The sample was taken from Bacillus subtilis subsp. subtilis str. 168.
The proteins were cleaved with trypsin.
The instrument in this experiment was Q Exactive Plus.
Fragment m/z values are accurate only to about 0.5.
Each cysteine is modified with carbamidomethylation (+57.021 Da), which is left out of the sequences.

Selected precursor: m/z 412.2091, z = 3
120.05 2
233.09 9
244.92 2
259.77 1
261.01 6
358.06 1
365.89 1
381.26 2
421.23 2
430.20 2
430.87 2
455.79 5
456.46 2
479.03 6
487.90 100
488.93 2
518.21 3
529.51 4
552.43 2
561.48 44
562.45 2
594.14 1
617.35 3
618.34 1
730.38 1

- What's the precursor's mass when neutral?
  1233.605 Da, i.e. (m/z − 1.00728) × 3.

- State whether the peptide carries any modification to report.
  Yes. To be listed: oxidation on M9.

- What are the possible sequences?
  {"LFDEIVHSM[+15.9949]K": "98%"}

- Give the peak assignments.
  120.05: imm F
233.09: a2
430.20: y7^2
487.90: y8^2
518.21: y4
561.48: y9^2
617.35: y5
730.38: y6

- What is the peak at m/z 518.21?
  The peak at m/z 518.21 comes from y4, that is, the last 4 residues (HSMK), charge 1+.